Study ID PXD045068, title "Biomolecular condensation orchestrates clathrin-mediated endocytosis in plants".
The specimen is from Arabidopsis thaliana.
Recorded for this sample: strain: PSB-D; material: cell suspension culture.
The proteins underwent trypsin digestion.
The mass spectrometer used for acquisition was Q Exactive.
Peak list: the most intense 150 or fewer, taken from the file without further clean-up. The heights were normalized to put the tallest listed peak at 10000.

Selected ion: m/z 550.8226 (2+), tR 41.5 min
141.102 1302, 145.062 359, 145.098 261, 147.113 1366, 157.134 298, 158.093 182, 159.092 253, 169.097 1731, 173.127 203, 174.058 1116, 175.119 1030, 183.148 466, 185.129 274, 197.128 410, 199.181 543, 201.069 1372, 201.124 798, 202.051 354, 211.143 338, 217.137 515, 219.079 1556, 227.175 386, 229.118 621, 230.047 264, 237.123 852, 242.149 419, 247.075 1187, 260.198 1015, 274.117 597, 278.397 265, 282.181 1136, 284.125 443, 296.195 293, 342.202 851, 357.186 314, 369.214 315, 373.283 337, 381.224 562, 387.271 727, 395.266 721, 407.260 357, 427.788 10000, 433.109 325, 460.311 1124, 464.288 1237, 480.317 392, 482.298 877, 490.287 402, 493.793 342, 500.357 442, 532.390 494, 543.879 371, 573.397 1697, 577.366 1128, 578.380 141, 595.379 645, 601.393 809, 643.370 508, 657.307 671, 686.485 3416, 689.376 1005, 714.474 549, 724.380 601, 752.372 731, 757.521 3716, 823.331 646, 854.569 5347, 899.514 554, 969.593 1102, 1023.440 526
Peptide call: MDPALLSILK
Probability: 0.99
Mods: none
Formula: C50H89N11O14S
Monoisotopic mass: 1099.6311 Da
Mass error: -0.4 ppm
Matched intensity: 62%
Bond coverage: 9 of 9
Neutral mass: 1099.631 Da
Annotation: 141.102 [internal PA-CO]; 147.113 [y1]; 157.134 [internal AL-CO]; 169.097 [internal PA]; 173.127 [internal LS-CO]; 185.129 [internal AL]; 199.181 [internal LL-CO]; 201.124 [internal LS]; 219.079 [a2]; 227.175 [internal LL]; 247.075 [b2]; 260.198 [y2]; 282.181 [internal PAL]; 284.125 [internal DPA]; 373.283 [y3]; 395.266 [internal PALL]; 427.788 [y8^2]; 460.311 [y4]; 482.298 [internal PALLS]; 573.397 [y5]; 595.379 [internal PALLSI]; 686.485 [y6]; 757.521 [y7]; 854.569 [y8]; 969.593 [y9]